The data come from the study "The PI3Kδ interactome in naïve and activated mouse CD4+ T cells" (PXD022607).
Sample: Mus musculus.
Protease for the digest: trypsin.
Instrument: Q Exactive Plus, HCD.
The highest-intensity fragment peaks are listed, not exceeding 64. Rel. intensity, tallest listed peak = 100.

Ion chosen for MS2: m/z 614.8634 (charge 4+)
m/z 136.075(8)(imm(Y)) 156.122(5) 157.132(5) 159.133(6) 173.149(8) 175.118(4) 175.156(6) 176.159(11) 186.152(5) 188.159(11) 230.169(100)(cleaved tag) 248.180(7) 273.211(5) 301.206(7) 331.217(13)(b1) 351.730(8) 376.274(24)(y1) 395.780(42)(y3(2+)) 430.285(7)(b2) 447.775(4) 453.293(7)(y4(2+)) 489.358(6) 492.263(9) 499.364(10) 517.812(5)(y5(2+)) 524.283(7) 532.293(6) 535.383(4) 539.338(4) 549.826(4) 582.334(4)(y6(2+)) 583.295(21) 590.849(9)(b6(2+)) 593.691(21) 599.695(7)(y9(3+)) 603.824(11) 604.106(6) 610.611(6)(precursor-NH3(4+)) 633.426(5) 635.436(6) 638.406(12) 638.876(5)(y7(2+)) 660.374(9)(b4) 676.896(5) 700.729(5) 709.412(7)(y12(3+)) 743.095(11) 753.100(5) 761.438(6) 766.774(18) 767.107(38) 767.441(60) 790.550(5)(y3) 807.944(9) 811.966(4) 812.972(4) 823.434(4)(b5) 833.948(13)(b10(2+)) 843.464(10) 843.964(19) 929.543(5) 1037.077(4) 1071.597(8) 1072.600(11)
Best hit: [+229.1629]-TVTEYK[+229.1629]IEEDGK[+229.1629]K[+229.1629]
Assignment confidence: near certain
Precursor error: -4.1 ppm
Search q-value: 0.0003
Residues the ladder does not order: T3-E4, G11-K12